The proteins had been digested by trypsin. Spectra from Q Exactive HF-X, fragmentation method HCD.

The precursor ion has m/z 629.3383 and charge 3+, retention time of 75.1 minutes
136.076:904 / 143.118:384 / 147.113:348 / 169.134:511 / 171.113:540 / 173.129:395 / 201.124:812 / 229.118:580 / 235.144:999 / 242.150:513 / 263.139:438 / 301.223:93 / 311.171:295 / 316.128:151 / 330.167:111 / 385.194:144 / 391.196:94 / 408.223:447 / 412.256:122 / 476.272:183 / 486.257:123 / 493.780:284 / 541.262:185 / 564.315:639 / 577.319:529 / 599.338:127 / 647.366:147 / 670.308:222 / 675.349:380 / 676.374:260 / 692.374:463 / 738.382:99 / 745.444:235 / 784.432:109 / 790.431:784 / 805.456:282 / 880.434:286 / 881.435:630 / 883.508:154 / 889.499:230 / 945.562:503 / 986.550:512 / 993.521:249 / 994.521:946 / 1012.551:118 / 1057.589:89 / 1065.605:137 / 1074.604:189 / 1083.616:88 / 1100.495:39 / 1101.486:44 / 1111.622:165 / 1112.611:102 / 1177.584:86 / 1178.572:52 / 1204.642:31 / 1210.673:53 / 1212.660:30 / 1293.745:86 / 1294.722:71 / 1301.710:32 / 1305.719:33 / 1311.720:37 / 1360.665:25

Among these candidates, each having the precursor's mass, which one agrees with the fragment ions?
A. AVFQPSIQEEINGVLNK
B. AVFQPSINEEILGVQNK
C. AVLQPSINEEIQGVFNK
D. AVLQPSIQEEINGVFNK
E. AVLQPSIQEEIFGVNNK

It is C, AVLQPSINEEIQGVFNK. Matched ions (b and y): 2 for A, 2 for B, 8 for C, 6 for D and 4 for E.

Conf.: 99%
Matched peaks: 143.118 [a2] | 147.113 [y1] | 171.113 [b2] | 391.196 [y3-17] | 408.223 [y3] | 412.256 [b4] | 541.262 [internal PSINE] | 564.315 [y5] | 670.308 [internal PSINEE] | 675.349 [y6-17] | 692.374 [y6] | 805.456 [y7] | 1177.584 [y10] | 1360.665 [y12-17]
Likely co-fragmented peptide: VETGVLKPGMVVTFAPVNVTTEVK, charge 4, m/z 629.60; its peaks: 229.118 [b2] | 330.167 [b3] | 476.272 [y4] | 486.257 [b5] | 577.319 [y5] | 599.338 [b6] | 790.431 [y7] | 889.499 [y8] | 986.550 [y9] | 1012.551 [b10] | 1057.589 [y10] | 1111.622 [b11]